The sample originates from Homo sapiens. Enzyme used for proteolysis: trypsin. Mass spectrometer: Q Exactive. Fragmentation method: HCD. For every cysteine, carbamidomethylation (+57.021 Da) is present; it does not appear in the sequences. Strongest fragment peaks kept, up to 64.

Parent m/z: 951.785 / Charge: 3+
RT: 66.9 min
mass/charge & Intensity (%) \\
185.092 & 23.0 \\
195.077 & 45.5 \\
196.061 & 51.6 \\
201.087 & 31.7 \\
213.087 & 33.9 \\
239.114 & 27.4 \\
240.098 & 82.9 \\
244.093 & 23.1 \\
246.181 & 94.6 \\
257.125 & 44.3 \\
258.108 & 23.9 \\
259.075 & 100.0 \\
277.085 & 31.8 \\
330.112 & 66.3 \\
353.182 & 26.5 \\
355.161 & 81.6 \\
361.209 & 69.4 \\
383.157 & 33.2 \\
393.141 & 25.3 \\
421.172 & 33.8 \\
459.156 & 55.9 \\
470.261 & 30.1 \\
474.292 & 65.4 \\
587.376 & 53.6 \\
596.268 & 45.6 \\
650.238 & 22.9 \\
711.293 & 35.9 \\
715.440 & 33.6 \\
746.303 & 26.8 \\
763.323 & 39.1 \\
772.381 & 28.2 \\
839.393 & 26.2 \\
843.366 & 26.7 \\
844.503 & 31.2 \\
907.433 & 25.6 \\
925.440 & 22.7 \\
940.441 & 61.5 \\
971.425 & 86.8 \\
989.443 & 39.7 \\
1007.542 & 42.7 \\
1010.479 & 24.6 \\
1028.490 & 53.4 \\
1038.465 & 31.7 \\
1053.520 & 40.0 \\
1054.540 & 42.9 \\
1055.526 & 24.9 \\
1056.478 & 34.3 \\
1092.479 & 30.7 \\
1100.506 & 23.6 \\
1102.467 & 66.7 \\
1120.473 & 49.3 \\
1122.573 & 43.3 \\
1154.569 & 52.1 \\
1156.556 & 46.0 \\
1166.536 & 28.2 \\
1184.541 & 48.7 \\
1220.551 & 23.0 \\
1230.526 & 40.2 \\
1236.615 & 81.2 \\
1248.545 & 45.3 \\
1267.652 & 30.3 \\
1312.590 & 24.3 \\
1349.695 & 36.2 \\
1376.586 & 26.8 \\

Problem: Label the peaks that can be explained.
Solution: y_2 (246.18); y_3 (361.21); y_4 (474.29); y_5 (587.38); y_6 (715.44); y_8 (1007.54); y_9 (1122.57); y_10 (1236.62); y_11 (1349.70); b_2 (277.09); b_8 (989.44); b_9 (1120.47); b_10 (1248.55); b_11 (1376.59); b_2-CH4SO (213.09); b_2-H2O (259.08); b_3-H2O (330.11); b_4-H2O (459.16); b_7-H2O (843.37); b_8-CH4SO (925.44); b_8-H2O (971.43); b_9-CH4SO (1056.48); b_9-H2O (1102.47); b_10-CH4SO (1184.54); b_10-H2O (1230.53); b_11-CH4SO (1312.59); a_9 (1092.48); int AE (201.09); int EQ-H2O (240.10); int DQ (244.09); int QQ (257.13); int EQ (258.11); int NDY (393.14); int YEQ (421.17); int QLLD (470.26)

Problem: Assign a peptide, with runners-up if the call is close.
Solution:
- EM[Oxidation]AEIRDQMQQQLNDYEQLLDVK, 99%

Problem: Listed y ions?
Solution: y2, y3, y4, y5, y6, y8, y9, y10 and y11.

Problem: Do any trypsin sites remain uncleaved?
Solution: 1: after R6.